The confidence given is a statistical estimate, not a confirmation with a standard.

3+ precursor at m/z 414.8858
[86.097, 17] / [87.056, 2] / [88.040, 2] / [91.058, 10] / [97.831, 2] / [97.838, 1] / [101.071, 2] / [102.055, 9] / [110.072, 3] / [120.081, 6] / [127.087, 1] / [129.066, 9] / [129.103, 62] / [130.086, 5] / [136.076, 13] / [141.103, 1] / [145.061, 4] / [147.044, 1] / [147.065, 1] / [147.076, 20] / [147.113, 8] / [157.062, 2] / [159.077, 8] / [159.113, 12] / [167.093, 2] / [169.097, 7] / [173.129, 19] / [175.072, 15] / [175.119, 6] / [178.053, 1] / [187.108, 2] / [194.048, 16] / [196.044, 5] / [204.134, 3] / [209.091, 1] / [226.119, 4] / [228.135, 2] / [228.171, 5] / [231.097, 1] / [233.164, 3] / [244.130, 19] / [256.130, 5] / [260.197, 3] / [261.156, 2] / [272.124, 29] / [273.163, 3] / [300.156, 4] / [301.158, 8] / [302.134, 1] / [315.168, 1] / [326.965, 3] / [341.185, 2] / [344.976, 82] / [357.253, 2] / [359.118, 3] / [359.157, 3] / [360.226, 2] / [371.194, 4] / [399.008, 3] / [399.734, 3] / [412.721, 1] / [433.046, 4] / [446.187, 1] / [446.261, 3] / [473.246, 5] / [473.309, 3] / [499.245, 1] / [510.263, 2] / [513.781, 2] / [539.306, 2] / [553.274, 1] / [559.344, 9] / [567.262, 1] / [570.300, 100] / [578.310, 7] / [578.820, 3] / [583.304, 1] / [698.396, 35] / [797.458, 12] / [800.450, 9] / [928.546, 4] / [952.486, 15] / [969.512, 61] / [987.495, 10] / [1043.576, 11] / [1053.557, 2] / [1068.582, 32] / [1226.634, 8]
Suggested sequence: SSVD[+57.0215]VKPGSGPR (90%)
PTMs: carbamidomethylation on D4
Chemical formula: C51H87N17O19
Monoisotopic mass: 1241.6364 Da
Share of listed intensity explained: 40%
Protein: 6-phosphogluconolactonase (SAMN05444388_105195, A0A1M5P155)
Species: Flavobacterium johnsoniae
Assignments:
175.119 → y1
473.246 → y5
570.300 → y6
698.396 → y7
797.458 → y8
969.512 → y9
1068.582 → y10
578.310 → y11^2
175.072 → b2
446.187 → b4
553.274 → y6-NH3
341.185 → y7-NH3^2
952.486 → y9-NH3
157.062 → b2-H2O
256.130 → b3-H2O
147.076 → a2
359.157 → internal-SVD[+57.0215]
371.194 → internal-VD[+57.0215]V

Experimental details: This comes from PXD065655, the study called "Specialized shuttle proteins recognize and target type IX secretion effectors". Source organism: Flavobacterium johnsoniae. Conditions of this sample: strain: CJ1827 (streptomycin-resistant derivative of ATCC 17061); material: cell lysate; medium: Casitone Yeast Extract (CYE); extract: anti-GFP co-immunoprecipitation after DSSO cross-linking. The proteins were cleaved with trypsin. The spectra were recorded on Q Exactive Plus. Multiply charged fragments may be listed at their singly charged m/z, since the data were charge-deconvoluted.